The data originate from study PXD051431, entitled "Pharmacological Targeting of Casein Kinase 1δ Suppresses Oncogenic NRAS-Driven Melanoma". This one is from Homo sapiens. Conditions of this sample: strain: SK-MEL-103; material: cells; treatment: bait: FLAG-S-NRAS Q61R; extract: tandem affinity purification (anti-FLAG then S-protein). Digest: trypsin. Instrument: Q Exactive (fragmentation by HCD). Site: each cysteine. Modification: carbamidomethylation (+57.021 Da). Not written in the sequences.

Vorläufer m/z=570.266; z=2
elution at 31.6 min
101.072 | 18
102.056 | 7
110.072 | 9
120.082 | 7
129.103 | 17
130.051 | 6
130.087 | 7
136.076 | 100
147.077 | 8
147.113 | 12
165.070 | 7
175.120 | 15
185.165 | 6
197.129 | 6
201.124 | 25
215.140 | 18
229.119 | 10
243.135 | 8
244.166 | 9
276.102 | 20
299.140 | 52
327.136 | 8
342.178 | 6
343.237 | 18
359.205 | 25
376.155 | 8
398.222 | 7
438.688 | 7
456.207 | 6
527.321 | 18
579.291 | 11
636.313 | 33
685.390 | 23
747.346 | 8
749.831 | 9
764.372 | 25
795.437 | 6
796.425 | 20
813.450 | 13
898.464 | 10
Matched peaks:
- y1, 175.120
- y3, 359.205
- y5, 579.291
- y6, 636.313
- y7, 764.372
- y8++, 456.207
- b2, 229.119
- b3, 376.155
- y3-NH3, 342.178
- y7-NH3, 747.346
- a2, 201.124
- int M(+15.99)Q, 276.102
- immonium Q, 101.072
- immonium Y, 136.076
Rank 1: DLM(+15.99)QGGYPSR
Confidence in the match: near certain
Alternatives: none
Calculated mass: 1138.5077 Da; Matched intensity: 49%; Backbone bonds with an ion: 6 of 9; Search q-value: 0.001; Organism: Homo sapiens; Neutral mass: 1138.517 Da; Peptide ends: one end was not made by the enzyme; Stretches of unproven order: D1-L2, G6-Y7, P8-S9